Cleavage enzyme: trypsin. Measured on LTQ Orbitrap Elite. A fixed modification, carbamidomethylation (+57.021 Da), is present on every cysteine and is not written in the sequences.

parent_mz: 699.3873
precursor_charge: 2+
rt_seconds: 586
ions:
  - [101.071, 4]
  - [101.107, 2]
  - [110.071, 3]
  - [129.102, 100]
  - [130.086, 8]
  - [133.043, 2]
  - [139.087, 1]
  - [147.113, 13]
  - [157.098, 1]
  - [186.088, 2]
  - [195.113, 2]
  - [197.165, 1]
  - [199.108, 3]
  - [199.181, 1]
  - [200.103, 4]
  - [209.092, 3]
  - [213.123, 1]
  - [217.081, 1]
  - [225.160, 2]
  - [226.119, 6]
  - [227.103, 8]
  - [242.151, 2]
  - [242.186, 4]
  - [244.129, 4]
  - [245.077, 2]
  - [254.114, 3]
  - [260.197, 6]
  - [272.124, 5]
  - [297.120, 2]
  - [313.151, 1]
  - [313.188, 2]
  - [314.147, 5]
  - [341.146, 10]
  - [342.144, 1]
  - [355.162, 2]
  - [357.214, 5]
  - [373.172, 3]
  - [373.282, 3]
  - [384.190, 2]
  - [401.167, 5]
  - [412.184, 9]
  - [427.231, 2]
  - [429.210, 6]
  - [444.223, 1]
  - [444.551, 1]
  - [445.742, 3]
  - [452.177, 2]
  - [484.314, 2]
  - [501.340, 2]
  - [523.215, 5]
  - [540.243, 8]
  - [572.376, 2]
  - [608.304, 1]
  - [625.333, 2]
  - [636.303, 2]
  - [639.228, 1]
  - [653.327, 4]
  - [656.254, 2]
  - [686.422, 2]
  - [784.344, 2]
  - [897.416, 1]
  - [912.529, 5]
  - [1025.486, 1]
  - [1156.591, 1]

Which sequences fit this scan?
* IKDEPENAQLLK: 0.99

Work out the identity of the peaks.
y1 = 147.113 | y2 = 260.197 | y3 = 373.282 | y4 = 501.340 | y5 = 572.376 | y6 = 686.422 | y10 = 1156.591 | b2 = 242.186 | b3 = 357.214 | b9 = 1025.486 | y1-H2O = 129.102 | y1-NH3 = 130.086 | y4-NH3 = 484.314 | b2-NH3 = 225.160 | Imm-Q = 101.071 | Imm-K = 101.107